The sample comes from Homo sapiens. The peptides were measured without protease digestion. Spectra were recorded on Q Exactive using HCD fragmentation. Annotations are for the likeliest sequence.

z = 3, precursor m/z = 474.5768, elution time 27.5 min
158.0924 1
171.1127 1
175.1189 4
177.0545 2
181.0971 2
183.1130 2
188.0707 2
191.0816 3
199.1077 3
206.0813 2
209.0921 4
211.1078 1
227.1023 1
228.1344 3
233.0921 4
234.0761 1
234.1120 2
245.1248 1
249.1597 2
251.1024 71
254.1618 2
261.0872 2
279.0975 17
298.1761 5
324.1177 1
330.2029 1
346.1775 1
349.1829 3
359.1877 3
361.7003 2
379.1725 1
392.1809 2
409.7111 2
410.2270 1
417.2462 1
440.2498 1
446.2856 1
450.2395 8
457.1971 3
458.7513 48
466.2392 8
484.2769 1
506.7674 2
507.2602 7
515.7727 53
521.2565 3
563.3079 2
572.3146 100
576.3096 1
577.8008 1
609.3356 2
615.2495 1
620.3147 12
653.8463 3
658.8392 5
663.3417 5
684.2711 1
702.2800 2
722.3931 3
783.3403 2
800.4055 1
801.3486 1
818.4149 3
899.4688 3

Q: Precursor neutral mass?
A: 1420.709 Da [(m/z − 1.00728) × 3].

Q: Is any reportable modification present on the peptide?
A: No, nothing to report.

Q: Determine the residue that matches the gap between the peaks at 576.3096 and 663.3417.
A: For a gap of 87.0321, the match is serine (S), with residue mass 87.0320.

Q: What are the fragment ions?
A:
- 158.0924: y1-17
- 171.1127: internal GI
- 175.1189: y1
- 228.1344: internal LN
- 245.1248: y2-17
- 251.1024: a2
- 254.1618: internal PR
- 261.0872: b2-18
- 279.0975: b2
- 349.1829: y3
- 392.1809: b3
- 410.2270: y8(2+)
- 450.2395: y9-17(2+)
- 458.7513: y9(2+)
- 506.7674: y10-18(2+)
- 507.2602: y10-17(2+)
- 515.7727: y10(2+)
- 563.3079: y11-18(2+)
- 572.3146: y11(2+)
- 576.3096: y6
- 653.8463: y12(2+)
- 663.3417: y7
- 899.4688: y9-17

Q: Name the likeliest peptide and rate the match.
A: DYLNPRSGGISSR (99%)

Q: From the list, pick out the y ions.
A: y1, y3, y6, y7, y8, y9, y10, y11 and y12.

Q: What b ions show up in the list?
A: b2 and b3.

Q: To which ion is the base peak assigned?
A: The peak at m/z 572.3146 belongs to y11(2+), i.e. the last 11 residues (LNPRSGGISSR), charge 2+.